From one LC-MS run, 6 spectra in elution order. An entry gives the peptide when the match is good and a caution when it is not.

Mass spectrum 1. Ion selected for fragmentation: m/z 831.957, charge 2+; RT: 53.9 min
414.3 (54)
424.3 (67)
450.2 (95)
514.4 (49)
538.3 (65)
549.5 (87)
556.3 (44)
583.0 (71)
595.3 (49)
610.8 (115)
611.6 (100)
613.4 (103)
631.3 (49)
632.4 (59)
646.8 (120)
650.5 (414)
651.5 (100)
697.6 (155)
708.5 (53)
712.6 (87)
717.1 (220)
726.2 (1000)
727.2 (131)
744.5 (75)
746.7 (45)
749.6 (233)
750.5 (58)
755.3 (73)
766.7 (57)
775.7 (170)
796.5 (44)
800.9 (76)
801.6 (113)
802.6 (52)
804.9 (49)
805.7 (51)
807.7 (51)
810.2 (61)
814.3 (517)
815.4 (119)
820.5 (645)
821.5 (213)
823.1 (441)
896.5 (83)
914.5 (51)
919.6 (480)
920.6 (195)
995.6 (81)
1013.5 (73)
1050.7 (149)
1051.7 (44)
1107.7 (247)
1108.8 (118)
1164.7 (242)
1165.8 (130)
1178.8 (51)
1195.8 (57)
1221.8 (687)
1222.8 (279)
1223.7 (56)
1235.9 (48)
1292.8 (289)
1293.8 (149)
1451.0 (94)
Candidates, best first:
  IVGTAGGGMVAVTVTGHK[Label:13C(6)15N(2)] (very strong, 99%)
Order not shown by the fragments: T15-K18
Annotation: 450.2 -> y4 | 549.5 -> y5 | 650.5 -> y6 | 749.6 -> y7 | 820.5 -> y8 | 919.6 -> y9 | 1050.7 -> y10 | 1107.7 -> y11 | 1164.7 -> y12 | 583.0 -> y12++ | 1221.8 -> y13 | 1292.8 -> y14 | 646.8 -> y14++ | 697.6 -> y15++ | 1451.0 -> y16 | 726.2 -> y16++ | 775.7 -> y17++ | 556.3 -> b7 | 613.4 -> b8 | 744.5 -> b9 | 914.5 -> b11 | 1013.5 -> b12 | 632.4 -> y6-H2O | 717.1 -> y16-H2O++ | 424.3 -> b5-H2O | 538.3 -> b7-H2O | 595.3 -> b8-H2O | 896.5 -> b11-H2O | 995.6 -> b12-H2O | 1195.8 -> b14-H2O | 414.3 -> a5 | 823.1 -> precursor-H2O++ | 651.5 -> y6 iso1 | 750.5 -> y7 iso1 | 821.5 -> y8 iso1 | 920.6 -> y9 iso1 | 1051.7 -> y10 iso1 | 1108.8 -> y11 iso1 | 1165.8 -> y12 iso1 | 1222.8 -> y13 iso1 | 1293.8 -> y14 iso1

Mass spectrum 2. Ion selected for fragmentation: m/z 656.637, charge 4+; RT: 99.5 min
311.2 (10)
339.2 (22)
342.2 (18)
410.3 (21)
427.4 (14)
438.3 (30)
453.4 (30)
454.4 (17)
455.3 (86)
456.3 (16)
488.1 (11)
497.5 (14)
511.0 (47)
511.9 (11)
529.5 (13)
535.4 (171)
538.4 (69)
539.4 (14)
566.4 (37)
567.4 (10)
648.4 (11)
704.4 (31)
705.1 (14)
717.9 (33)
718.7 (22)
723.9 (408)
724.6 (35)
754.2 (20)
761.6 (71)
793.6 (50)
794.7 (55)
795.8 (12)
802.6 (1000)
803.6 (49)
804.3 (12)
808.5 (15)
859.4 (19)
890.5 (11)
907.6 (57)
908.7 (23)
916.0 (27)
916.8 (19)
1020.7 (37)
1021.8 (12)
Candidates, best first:
  VGNALPLQNIPVGTVVHNIELK[Label:13C(6)15N(2)]PGK[Label:13C(6)15N(2)] (strong, 90%)
Order not shown by the fragments: V1-L5, P6-Q8, G13-K25
Annotation: 704.4 -> y13++ | 754.2 -> y14++ | 802.6 -> y15++ | 723.9 -> y20+++ | 455.3 -> b5 | 793.6 -> b8 | 907.6 -> b9 | 1020.7 -> b10 | 438.3 -> b5-NH3 | 535.4 -> b6-NH3 or y15+++ | 456.3 -> b5 iso1 | 908.7 -> b9 iso1 | 1021.8 -> b10 iso1

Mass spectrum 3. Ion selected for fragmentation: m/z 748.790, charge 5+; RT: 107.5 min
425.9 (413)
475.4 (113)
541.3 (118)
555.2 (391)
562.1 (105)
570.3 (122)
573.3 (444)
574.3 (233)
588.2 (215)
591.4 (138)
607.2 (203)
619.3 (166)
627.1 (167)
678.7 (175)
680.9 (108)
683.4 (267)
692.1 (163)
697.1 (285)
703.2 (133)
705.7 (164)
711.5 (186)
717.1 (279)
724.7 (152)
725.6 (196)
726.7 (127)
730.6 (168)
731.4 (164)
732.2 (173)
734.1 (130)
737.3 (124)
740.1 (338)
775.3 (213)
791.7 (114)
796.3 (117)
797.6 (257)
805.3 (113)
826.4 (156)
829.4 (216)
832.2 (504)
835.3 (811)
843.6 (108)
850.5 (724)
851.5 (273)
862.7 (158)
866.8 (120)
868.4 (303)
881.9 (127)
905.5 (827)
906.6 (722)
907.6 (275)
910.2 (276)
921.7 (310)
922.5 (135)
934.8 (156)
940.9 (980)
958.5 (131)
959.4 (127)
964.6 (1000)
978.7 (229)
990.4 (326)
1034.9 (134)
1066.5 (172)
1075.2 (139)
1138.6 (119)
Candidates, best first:
  DK[Label:13C(6)15N(2)]HPDADK[Label:13C(6)15N(2)]LSVLNVNVGNDTLQIVC[Carbamidomethyl]GAPNVEAGQK[Label:13C(6)15N(2)] (strong, 90%)
Order not shown by the fragments: D1-N13, N18-T20, Q22-I23, P28-K35
Annotation: 850.5 -> y8 | 425.9 -> y8++ | 921.7 -> y9 | 978.7 -> y10 | 1138.6 -> y11 | 740.1 -> y14++ | 990.4 -> y19++ | 725.6 -> b13++ | 775.3 -> b14++ | 832.2 -> b15++ | 881.9 -> b16++ | 910.2 -> b17++ | 1075.2 -> b20++ | 835.3 -> b23+++ | 868.4 -> b24+++ | 940.9 -> b26+++ | 964.6 -> b27+++ | 905.5 -> b8-H2O | 851.5 -> y8 iso1 | 922.5 -> y9 iso1

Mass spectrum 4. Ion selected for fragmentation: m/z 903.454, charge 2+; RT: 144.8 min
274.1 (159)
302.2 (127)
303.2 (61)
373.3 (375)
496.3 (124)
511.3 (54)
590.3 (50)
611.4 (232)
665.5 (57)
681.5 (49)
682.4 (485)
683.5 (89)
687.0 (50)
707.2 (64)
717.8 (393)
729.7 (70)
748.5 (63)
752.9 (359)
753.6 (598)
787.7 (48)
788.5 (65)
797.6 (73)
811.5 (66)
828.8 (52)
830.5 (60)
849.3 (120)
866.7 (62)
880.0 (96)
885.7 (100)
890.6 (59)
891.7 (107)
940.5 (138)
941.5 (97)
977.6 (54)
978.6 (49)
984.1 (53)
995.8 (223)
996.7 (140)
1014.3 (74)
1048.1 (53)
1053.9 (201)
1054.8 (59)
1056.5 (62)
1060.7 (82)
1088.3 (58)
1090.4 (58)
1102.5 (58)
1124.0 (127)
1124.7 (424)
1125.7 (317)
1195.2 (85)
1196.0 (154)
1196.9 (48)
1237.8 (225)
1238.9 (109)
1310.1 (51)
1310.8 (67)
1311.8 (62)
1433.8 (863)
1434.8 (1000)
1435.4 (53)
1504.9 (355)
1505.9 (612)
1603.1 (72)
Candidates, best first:
  [Carbamidomethyl]-MIAPVLEELAADYEGK (moderate, 70%)
  anything else (very weak, 30%)
Annotation: 496.3 -> y4 | 611.4 -> y5 | 753.6 -> y7 | 866.7 -> y8 | 995.8 -> y9 | 1237.8 -> y11 | 1433.8 -> y13 | 717.8 -> y13++ | 1504.9 -> y14 | 752.9 -> y14++ | 302.2 -> b2 | 373.3 -> b3 | 811.5 -> b7 | 940.5 -> b8 | 1053.9 -> b9 | 1196.0 -> b11 | 1310.8 -> b12 | 1603.1 -> b14 | 977.6 -> y9-H2O | 274.1 -> a2 | 682.4 -> y6 or b6 | 1124.7 -> y10 or b10 | 941.5 -> b8 iso1 | 996.7 -> y9 iso1 | 1054.8 -> b9 iso1 | 1196.9 -> b11 iso1 | 1238.9 -> y11 iso1 | 1311.8 -> b12 iso1

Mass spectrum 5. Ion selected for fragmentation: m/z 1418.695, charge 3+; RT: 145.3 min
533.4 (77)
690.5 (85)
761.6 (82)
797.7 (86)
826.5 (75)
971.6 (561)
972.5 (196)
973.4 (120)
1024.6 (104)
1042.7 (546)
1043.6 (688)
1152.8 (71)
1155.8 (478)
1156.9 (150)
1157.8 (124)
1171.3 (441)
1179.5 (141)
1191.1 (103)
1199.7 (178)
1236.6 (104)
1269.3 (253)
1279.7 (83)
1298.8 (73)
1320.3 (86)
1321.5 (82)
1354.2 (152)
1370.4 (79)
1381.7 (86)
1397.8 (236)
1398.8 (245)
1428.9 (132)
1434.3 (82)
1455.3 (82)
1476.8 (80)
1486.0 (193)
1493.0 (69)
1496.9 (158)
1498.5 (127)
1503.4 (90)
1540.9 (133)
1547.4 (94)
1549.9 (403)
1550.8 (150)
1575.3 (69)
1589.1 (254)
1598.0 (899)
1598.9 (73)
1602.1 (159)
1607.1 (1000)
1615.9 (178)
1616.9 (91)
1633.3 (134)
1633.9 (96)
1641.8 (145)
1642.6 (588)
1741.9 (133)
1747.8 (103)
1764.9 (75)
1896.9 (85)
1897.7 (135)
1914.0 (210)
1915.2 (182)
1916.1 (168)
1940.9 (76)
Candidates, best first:
  TTDVTGVVHLPEGTEM[Oxidation]VMPGDN[Deamidated]VEMTVELIAPIAIEDGTR (weak, 50%)
  TTDVTGVVHLPEGTEMVMPGDNVEM[Oxidation]TVELIAPIAIEDGTR picked at isotope +1 (very weak, 25%)
  TTDVTGVVHLPEGTEMVM[Oxidation]PGDN[Deamidated]VEMTVELIAPIAIEDGTR (very weak, 10%)
  anything else (very weak, 15%)
Annotation for the first candidate: 690.5 -> y6 | 971.6 -> y9 | 1042.7 -> y10 | 1155.8 -> y11 | 1397.8 -> y13 | 1496.9 -> y14 | 1598.0 -> y15 | 1171.3 -> y22++ | 1236.6 -> y23++ | 1503.4 -> y28++ | 1914.0 -> b18 | 1607.1 -> b30++ | 1642.6 -> b31++ | 1747.8 -> b33++ | 1024.6 -> y10-H2O | 1764.9 -> b17-H2O | 1320.3 -> b25-H2O++ | 1633.3 -> b31-H2O++ | 972.5 -> y9 iso1 | 1156.9 -> y11 iso1 | 1398.8 -> y13 iso1 | 1598.9 -> y15 iso1 | 1915.2 -> b18 iso1

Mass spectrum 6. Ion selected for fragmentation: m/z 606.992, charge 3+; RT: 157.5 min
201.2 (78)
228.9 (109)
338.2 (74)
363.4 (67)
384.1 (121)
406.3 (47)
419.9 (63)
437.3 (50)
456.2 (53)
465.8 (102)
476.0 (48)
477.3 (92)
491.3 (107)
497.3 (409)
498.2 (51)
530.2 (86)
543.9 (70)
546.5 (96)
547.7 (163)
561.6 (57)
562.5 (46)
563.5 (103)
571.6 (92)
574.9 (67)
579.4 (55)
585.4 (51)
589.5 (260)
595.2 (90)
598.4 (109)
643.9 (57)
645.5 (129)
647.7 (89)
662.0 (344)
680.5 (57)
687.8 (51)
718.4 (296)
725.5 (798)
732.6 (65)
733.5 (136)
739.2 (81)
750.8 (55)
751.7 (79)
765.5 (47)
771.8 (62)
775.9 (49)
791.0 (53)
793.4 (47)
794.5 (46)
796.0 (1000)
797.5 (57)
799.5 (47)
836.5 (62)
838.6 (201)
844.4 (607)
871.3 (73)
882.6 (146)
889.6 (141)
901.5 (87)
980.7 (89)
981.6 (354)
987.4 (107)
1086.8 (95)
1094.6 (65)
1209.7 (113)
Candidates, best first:
  DISDVTK[Label:13C(6)15N(2)]DVIDILDHL (very strong, 99%)
Order not shown by the fragments: D1-I2, S3-V5, K7-D8
Annotation: 497.3 -> y4 | 725.5 -> y6 | 363.4 -> y6++ | 838.6 -> y7 | 419.9 -> y7++ | 595.2 -> y10++ | 645.5 -> y11++ | 796.0 -> y14++ | 882.6 -> b8 | 981.6 -> b9 | 491.3 -> b9++ | 1094.6 -> b10 | 547.7 -> b10++ | 1209.7 -> b11 | 662.0 -> b12++ | 718.4 -> b13++ | 775.9 -> b14++ | 844.4 -> b15++ | 563.5 -> b15+++ | 201.2 -> a2 | 384.1 -> y3 or b7++ | 498.2 -> y4 iso1

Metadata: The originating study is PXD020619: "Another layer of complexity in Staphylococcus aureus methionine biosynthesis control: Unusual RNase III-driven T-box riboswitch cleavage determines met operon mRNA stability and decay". Species of origin: Staphylococcus aureus subsp. aureus str. Newman. Enzyme used for proteolysis: trypsin. Fragmentation mode: CID. Expect fragment mass errors of up to 0.5 m/z.